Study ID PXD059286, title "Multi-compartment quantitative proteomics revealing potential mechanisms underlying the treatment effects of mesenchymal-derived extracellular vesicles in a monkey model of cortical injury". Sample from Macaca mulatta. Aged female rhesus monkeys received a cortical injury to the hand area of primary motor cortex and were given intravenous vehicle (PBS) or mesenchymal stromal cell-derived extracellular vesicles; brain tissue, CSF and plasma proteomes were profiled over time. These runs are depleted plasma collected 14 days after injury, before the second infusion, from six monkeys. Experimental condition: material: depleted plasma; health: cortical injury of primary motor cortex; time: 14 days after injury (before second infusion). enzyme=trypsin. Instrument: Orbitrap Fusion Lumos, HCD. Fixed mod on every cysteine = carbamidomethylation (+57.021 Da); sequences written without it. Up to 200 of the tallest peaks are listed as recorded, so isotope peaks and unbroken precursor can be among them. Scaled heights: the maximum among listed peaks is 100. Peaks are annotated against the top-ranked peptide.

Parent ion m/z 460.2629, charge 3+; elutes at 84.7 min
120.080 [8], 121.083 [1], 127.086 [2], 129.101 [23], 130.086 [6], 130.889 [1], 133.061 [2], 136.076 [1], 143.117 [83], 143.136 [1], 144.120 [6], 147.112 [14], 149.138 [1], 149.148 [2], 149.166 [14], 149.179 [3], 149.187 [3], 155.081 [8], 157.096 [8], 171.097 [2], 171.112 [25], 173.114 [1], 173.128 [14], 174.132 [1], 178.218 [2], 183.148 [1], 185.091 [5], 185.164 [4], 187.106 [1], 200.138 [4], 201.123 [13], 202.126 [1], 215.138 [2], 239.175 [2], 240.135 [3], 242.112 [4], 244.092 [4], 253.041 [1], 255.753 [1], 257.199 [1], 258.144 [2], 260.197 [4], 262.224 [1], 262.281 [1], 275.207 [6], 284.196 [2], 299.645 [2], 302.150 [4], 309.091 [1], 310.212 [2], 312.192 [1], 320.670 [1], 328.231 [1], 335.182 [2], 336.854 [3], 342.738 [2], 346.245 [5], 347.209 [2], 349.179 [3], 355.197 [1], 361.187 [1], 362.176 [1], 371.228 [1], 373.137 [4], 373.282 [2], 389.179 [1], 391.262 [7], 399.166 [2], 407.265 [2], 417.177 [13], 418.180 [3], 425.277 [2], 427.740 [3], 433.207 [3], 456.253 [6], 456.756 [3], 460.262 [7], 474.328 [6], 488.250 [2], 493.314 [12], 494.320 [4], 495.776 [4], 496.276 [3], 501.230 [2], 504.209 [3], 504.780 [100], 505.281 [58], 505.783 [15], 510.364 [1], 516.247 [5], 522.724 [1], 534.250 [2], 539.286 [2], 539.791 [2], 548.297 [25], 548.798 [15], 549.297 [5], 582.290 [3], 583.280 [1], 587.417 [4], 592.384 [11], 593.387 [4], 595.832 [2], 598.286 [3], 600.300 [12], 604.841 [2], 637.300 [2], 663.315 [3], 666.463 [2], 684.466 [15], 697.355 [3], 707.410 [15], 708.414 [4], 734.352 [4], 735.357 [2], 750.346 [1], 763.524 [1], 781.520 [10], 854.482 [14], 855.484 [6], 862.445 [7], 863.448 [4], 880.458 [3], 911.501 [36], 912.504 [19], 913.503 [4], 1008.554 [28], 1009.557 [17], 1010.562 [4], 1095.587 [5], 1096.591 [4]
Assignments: [(504.78, "y9(2+)"), (143.12, "a2"), (505.28, "y9(2+) iso1"), (911.50, "y8"), (1008.55, "y9"), (548.30, "y10(2+)"), (171.11, "b2"), (129.10, "y1-H2O"), (912.50, "y8 iso1"), (1009.56, "y9 iso1"), (707.41, "y6"), (505.78, "y9(2+) iso2"), (548.80, "y10(2+) iso1"), (854.48, "y7"), (147.11, "y1"), (173.13, "IS-CO internal"), (417.18, "PGFD internal"), (201.12, "IS internal"), (493.31, "y4"), (592.38, "y5"), (120.08, "imm. F"), (155.08, "PG internal"), (157.10, "SP-CO internal"), (460.26, "precursor(3+)"), (456.25, "y8(2+)"), (855.48, "y7 iso1"), (275.21, "y2"), (144.12, "a2 iso1"), (130.09, "y1-NH3"), (549.30, "y10(2+) iso2"), (346.25, "y3"), (516.25, "PGFDV internal"), (1095.59, "y10"), (185.09, "SP internal"), (495.78, "y9-H2O(2+)"), (1010.56, "y9 iso2"), (494.32, "y4 iso1"), (593.39, "y5 iso1"), (913.50, "y8 iso2"), (1096.59, "y10 iso1"), (708.41, "y6 iso1"), (302.15, "PGF internal"), (242.11, "SPG internal"), (200.14, "AK internal"), (496.28, "y9-H2O(2+) iso1"), (418.18, "PGFD internal iso1"), (427.74, "y7(2+)"), (663.32, "PGFDVF internal"), (456.76, "y8(2+) iso1"), (433.21, "DVFA internal"), (539.79, "y10-NH3(2+)"), (284.20, "b3"), (127.09, "PG-CO internal"), (347.21, "FAK internal"), (539.29, "y10-H2O(2+)"), (595.83, "y11-H2O(2+)"), (604.84, "y11(2+)"), (371.23, "b4"), (257.20, "y2-H2O"), (355.20, "ISPG internal"), (174.13, "IS-CO internal iso1"), (202.13, "IS internal iso1"), (121.08, "imm. F iso1")]
Peptide: AVISPGFDVFAKK
Probability: 0.99
Precursor mass error: +0.9 ppm
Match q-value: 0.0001
Measured neutral mass: 1377.767 Da
Order not shown by the fragments: A1-V2